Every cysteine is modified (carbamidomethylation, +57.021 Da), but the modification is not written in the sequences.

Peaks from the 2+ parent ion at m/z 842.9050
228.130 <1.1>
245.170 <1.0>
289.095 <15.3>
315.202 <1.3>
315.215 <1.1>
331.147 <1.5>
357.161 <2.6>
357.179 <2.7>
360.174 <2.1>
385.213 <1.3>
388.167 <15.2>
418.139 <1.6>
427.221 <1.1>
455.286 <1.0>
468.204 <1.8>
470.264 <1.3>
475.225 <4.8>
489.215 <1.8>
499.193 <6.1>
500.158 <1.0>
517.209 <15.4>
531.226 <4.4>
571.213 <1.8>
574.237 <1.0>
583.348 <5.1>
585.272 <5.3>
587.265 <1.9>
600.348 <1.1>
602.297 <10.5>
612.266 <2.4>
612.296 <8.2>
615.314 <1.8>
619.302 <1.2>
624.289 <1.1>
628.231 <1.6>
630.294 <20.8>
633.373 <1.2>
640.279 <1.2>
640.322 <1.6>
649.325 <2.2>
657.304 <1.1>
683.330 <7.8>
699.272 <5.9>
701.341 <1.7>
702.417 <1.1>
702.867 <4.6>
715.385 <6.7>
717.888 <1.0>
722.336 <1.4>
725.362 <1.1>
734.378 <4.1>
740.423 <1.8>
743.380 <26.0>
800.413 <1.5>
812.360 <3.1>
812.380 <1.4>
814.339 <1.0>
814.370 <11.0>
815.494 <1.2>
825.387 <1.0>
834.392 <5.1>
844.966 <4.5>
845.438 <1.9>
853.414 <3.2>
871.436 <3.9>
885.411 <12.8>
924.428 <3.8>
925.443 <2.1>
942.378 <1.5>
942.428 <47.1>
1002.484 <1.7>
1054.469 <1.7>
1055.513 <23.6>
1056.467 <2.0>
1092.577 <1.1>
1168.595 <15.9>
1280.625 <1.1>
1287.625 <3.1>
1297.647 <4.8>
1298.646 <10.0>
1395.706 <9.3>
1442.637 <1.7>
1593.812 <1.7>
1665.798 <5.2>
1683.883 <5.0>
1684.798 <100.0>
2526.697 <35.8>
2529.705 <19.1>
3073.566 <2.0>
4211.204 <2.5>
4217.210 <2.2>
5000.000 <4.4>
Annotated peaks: 315.20 [y(3)+ +APK] | 612.30 [y(5)+ +HC] | 683.33 [y(6)+ +A] | 814.37 [y(7)+ +M] | 885.41 [y(8)+ +A] | 942.43 [y(9)+ +G] | 1055.51 [y(10)+ +L] | 1168.60 [y(11)+ +L] | 1297.65 [y(12)+ +E] | 649.33 [y(12)++] | 734.38 [y(14)++ +AV] | 289.10 [b(3)+ +CGA] | 388.17 [b(4)+ +V] | 517.21 [b(5)+ +E] | 630.29 [b(6)+ +L] | 743.38 [b(7)+ +L] | 871.44 [b(9)+ +GA] | 1002.48 [b(10)+ +M] | 1280.63 [y(12)-NH3+] | 640.32 [y(12)-H2O++] | 499.19 [b(5)-H2O+] | 725.36 [b(7)-H2O+] | 853.41 [b(9)-H2O+] | 360.17 [a(4)+] | 489.22 [a(5)+] | 602.30 [a(6)+] | 715.39 [a(7)+] | 834.39 [p-NH3++] | 1684.80 [p+] | 357.18 [int(GAVE)] | 455.29 [int(VELL)]
Potential peptides: {"CGAVELLGAMAHCAPK": "99%"}
Modified residues: only the fixed ones
Molecular formula: C70H117N21O21S3
Mass error: +3.5 ppm
Intensity explained: 66%
Backbone bonds with an ion: 11 of 15
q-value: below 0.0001
Residues the ladder does not order: C1-G2, H12-C13, A14-K16

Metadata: The sample derives from Adineta vaga. Recorded for this sample: material: whole animal soluble protein extract. Digestion enzyme: trypsin. Analysis was carried out on timsTOF Pro.